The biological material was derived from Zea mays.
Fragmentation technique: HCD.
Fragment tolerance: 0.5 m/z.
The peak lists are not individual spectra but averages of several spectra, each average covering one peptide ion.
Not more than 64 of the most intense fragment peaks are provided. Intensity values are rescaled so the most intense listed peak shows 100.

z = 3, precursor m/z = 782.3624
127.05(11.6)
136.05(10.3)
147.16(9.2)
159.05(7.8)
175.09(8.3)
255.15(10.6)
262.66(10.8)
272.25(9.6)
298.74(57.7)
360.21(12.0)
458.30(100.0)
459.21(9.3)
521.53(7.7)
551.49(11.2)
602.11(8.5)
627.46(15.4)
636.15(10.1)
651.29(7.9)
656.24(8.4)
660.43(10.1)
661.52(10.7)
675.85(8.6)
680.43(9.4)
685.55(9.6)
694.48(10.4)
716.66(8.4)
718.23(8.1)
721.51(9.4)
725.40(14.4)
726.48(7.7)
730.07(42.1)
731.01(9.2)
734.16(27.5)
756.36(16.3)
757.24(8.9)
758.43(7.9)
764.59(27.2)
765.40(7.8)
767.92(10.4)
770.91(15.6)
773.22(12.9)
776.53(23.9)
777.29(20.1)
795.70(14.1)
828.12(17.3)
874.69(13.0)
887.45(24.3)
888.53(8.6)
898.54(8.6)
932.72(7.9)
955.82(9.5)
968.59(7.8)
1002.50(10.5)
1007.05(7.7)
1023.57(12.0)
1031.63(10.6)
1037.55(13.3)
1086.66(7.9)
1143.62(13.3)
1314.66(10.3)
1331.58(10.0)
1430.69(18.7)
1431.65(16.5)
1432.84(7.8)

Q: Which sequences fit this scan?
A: {"RARPDFGDVSGGQDMTGYYPR": "confident"}

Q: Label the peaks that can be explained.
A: 136.05 = immonium Y, 175.09 = y(1), 255.15 = y(2)-NH3, 272.25 = y(2), 298.74 = b(5)++, 458.30 = b(8)++, 551.49 = b(10)++, 725.40 = b(6)-H2O, 730.07 = b(14)++, 756.36 = y(6), 757.24 = y(6) 13C, 764.59 = y(14)-H2O++, 773.22 = y(14)++, 776.53 = precursor-H2O+++, 795.70 = b(15)++, 874.69 = b(17)++, 887.45 = y(7), 888.53 = y(7) 13C, 898.54 = b(8)-NH3, 932.72 = y(17)++, 955.82 = b(18)++, 1002.50 = y(8), 1037.55 = b(19)++, 1331.58 = y(12), 1430.69 = y(13), 1431.65 = y(13) 13C

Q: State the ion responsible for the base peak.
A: The peak at m/z 458.30 comes from b(8)++, that is, the first 8 residues (RARPDFGD), charge 2+.

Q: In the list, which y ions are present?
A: y1, y2, y6, y7, y8, y12, y13, y14 and y17.

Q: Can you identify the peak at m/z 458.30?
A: The ion b(8)++ accounts for m/z 458.30: the first 8 residues (RARPDFGD), charge 2+.